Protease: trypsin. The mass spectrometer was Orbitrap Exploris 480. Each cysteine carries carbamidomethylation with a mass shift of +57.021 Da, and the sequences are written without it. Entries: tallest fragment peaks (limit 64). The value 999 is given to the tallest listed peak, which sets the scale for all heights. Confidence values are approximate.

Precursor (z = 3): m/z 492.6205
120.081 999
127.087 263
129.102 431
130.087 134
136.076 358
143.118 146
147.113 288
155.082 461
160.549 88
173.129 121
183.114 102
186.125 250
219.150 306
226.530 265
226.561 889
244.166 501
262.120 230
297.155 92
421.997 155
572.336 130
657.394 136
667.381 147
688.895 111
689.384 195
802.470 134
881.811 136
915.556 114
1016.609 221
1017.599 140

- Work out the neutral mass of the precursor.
  First m/z − 1.00728, then × 3: 1474.840 Da.

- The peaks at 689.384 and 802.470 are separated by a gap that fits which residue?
  A difference of 113.086 is observed; it matches leucine or isoleucine (L/I), residue mass 113.084.

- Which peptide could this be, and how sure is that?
  VFNVTLIKDVAEK [99%]

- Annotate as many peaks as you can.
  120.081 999 imm(F)
127.087 263 unknown
129.102 431 y1-18
130.087 134 y1-17
136.076 358 unknown
143.118 146 unknown
147.113 288 y1
155.082 461 unknown
160.549 88 unknown
173.129 121 unknown
183.114 102 unknown
186.125 250 unknown
219.150 306 a2
226.530 265 unknown
226.561 889 unknown
244.166 501 unknown
262.120 230 unknown
297.155 92 unknown
421.997 155 unknown
572.336 130 unknown
657.394 136 unknown
667.381 147 unknown
688.895 111 y12^2+
689.384 195 y6
802.470 134 y7
881.811 136 unknown
915.556 114 unknown
1016.609 221 y9
1017.599 140 unknown

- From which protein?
  RING-type E3 ubiquitin transferase (FOMPIDRAFT_1045367, S8FW30, Fomitopsis schrenkii), residues 91 to 103.

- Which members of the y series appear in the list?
  y1, y6, y7, y9 and y12.

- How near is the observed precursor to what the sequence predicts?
  By calculation the m/z is 492.6205, which means an error of +0.1 ppm.